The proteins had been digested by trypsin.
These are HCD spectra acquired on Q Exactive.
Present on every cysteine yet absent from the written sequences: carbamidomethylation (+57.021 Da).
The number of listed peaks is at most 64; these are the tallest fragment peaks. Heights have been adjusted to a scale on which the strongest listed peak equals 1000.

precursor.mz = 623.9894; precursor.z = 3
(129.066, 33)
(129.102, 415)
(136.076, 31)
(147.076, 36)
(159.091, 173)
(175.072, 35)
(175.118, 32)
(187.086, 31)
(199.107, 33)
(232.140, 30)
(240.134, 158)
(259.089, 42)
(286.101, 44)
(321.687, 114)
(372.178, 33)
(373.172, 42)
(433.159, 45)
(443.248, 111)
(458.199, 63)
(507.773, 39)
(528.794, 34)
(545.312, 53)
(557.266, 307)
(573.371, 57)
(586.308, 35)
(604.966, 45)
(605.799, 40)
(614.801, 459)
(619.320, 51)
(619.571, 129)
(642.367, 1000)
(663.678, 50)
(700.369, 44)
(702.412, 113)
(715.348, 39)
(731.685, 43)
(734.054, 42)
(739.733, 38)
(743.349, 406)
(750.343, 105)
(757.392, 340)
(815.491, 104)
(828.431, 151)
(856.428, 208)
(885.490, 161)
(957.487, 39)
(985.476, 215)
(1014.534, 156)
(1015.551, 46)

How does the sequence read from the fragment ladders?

Precursor at m/z 623.9894 and 3+, hence neutral mass 1868.946 Da.

y series, reading in from the C-terminus, initial value water plus a proton (19.018):
y1 175.118: +156.100 = R
y2 232.140: +57.022 = G
y(n) 545.312: +313.172 = a gap, not read here
y(n) 642.367: +97.055 = P
y(n) 757.392: +115.025 = D
y(n) 885.490: +128.098 = K
y(n) 1014.534: +129.044 = E
The whole peptide (MH+) lies 855.42 above the last y ion, matching a gap, not read here

b series, N-terminal end first, starting from the mass of a proton (1.007):
b(n) 458.199: +457.192 = a gap, not read here
b(n) 557.266: +99.067 = V
b(n) 743.349: +186.083 = W
b(n) 856.428: +113.079 = L/I
b(n) 985.476: +129.048 = E

The steps fix <gap 457.192>VWLEKDP<gap 313.172>GR, where a mass stands for residues that they leave open. Each L may be isoleucine.

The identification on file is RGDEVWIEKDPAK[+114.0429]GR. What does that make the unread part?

- RGDE: calculated 457.192, observed 457.192
- AK[+114.0429]: calculated 313.175, observed 313.172
The whole peptide comes to 1868.949 Da, against 1868.946 measured.

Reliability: 99%
Annotated peaks: 175.118 y1, 232.140 y2, 545.312 y4, 642.367 y5, 321.687 y5²⁺, 757.392 y6, 885.490 y7, 443.248 y7²⁺, 1014.534 y8, 507.773 y8²⁺, 458.199 b4, 557.266 b5, 743.349 b6, 372.178 b6²⁺, 856.428 b7, 985.476 b8, 614.801 b10²⁺, 605.799 b10-H2O²⁺, 715.348 a6, 828.431 a7, 373.172 internal-EKD, 159.091 immonium W